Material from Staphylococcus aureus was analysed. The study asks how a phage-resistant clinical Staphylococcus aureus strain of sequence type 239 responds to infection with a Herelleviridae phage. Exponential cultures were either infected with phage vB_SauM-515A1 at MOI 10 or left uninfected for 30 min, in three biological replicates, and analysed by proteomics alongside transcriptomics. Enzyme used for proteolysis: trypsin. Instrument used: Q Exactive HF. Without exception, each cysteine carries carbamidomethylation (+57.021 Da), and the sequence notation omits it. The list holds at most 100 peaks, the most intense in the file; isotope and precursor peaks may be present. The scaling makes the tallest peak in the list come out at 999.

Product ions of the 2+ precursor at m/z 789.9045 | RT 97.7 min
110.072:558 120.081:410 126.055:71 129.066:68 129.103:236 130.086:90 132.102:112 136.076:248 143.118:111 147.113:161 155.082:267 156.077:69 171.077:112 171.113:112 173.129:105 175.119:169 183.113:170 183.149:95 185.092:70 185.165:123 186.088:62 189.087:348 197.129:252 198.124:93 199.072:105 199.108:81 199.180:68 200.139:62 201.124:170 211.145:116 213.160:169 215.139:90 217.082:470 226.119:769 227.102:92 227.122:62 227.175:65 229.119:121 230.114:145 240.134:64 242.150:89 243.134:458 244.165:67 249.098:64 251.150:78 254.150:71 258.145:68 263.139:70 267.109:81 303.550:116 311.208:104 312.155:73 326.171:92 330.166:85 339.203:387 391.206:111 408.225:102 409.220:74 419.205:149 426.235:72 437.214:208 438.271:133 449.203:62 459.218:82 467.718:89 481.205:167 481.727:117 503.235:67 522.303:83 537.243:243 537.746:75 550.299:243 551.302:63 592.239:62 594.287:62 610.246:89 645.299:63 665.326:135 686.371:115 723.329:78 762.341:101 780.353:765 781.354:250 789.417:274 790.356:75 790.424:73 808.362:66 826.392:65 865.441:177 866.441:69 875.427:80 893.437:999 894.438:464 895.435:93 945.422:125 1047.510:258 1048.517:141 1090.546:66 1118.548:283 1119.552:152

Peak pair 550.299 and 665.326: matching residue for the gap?
The gap is 115.027, which matches aspartate (D), residue mass 115.027.

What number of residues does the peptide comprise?
A total of 15 residues.

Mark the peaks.
132.102 -> y1 +L; 686.371 -> y7; 171.113 -> b2 +AV; 437.214 -> b4 +EH; 550.299 -> b5 +L; 665.326 -> b6 +D; 780.353 -> b7 +D; 893.437 -> b8 +L; 1047.510 -> b10 +PG; 1118.548 -> b11 +A; 243.134 -> y2-H2O; 330.166 -> y3-H2O; 419.205 -> b4-H2O; 762.341 -> b7-H2O; 875.427 -> b8-H2O; 143.118 -> a2; 409.220 -> a4; 522.303 -> a5; 865.441 -> a8; 1090.546 -> a11; 226.119 -> PGA internal; 242.150 -> GAL internal; 326.171 -> DLP internal; 339.203 -> LPGA internal; 426.235 -> PGALS internal; 481.205 -> HLDD internal; 110.072 -> immonium H; 227.122 -> PGA internal isotope; 551.302 -> b5 isotope; 781.354 -> b7 isotope; 866.441 -> a8 isotope; 894.438 -> b8 isotope; 895.435 -> b8 2nd isotope; 1048.517 -> b10 isotope; 1119.552 -> b11 isotope

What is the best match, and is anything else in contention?
AVEHLDDLPGALSEL
Confidence in the match: secure

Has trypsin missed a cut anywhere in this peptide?
None present.